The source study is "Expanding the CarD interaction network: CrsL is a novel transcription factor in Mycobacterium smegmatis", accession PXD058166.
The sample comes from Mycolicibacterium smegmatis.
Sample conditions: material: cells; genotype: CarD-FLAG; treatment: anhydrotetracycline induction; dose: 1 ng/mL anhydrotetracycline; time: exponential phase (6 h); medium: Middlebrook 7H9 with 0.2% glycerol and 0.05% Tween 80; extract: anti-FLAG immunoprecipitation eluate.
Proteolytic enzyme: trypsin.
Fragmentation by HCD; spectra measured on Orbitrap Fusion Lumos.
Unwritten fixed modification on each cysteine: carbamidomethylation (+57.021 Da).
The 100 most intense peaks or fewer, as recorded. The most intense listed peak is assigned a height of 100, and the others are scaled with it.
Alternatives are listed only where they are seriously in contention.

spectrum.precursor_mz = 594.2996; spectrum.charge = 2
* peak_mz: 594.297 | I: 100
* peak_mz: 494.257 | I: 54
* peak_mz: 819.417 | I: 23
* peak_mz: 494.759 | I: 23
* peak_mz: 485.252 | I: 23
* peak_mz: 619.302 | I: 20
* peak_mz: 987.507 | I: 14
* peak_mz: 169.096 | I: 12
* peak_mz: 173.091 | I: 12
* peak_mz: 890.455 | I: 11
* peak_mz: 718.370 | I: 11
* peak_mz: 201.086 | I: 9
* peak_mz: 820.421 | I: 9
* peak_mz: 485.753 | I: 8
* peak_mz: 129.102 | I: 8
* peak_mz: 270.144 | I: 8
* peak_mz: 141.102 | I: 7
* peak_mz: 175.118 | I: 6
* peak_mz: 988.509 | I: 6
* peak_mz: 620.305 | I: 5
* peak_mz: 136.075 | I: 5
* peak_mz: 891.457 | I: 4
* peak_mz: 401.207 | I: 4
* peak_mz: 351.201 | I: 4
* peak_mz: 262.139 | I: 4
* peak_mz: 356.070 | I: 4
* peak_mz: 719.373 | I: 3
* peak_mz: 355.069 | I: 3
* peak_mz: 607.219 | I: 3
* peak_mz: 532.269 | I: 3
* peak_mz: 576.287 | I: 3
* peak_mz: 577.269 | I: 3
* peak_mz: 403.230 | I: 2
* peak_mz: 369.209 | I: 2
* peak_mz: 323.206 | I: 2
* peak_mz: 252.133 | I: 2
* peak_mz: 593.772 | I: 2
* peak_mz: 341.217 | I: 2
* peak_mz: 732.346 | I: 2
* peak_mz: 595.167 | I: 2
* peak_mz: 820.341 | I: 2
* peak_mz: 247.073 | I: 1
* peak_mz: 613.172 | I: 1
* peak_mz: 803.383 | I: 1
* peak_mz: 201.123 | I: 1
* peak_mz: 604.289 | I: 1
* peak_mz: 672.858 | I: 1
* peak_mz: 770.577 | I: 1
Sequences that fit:
- AEPATVSELDR (confidence 0.99)
Elemental formula: C49H82N14O20; Matched intensity: 87%; Bond coverage: 8 of 10; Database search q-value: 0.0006; Protein match: Small ribosomal subunit protein bS6 (rpsF, A0R7F9); Protein's organism: Mycolicibacterium smegmatis
Peak labels: precursor^2+ (594.297) | y9^2+ (494.257) | y7 (819.417) | y9^2+ 13C (494.759) | y9-H2O^2+ (485.252) | y5 (619.302) | y9 (987.507) | internal-PA (169.096) | a2 (173.091) | y8 (890.455) | y6 (718.370) | b2 (201.086) | y7 13C (820.421) | y9-H2O^2+ 13C (485.753) | a3 (270.144) | internal-PA-CO (141.102) | y1 (175.118) | y9 13C (988.509) | y5 13C (620.305) | y8 13C (891.457) | y7-H2O^2+ (401.207) | y6 13C (719.373) | y4 (532.269) | y3 (403.230) | internal-TV (201.123)